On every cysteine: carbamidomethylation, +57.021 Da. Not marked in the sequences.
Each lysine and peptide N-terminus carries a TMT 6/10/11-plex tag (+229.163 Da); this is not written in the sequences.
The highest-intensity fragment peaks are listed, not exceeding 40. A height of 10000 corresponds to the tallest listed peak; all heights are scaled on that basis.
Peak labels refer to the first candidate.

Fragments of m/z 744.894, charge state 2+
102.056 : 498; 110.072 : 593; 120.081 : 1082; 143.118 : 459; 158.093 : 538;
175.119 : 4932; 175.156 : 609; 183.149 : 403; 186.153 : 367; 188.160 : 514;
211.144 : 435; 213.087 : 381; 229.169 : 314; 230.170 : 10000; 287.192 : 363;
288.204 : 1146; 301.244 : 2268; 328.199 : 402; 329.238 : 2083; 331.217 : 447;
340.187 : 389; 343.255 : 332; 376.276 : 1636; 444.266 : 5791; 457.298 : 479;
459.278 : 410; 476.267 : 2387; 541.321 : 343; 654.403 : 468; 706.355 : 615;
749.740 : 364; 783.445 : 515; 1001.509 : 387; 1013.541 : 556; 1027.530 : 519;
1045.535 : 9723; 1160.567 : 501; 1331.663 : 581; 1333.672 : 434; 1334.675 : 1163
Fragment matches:
- 175.119: y1
- 288.204: y2
- 476.267: y4
- 706.355: y6
- 1045.535: y9
- 1160.567: y10
- 329.238: b1
- 444.266: b2
- 541.321: b3
- 654.403: b4
- 783.445: b5
- 1013.541: b7
- 158.093: y1-NH3
- 328.199: y3-NH3
- 1027.530: y9-H2O
- 301.244: a1
- 183.149: PL-CO internal
- 211.144: PL internal
- 213.087: DP internal
- 340.187: PLE internal
- 102.056: imm(E)
- 230.170: whole tag
Potential peptides: {"VDPLETEMGIR": "high"}
Formula: C61[13C]4H110N15[15N]O21S | Theoretical neutral mass: 1487.7857 Da | Intensity explained: 81% | Cleavages seen: 8 of 10 | Protein match: Ubiquitin-protein ligase E3A (ube3a, Q5U398)

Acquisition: The sample was sourced from Danio rerio. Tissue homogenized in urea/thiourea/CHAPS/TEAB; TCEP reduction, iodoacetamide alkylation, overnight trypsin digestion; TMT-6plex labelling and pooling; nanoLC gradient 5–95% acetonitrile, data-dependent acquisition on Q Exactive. Digested with trypsin. Tandem mass spectra were obtained on Q Exactive.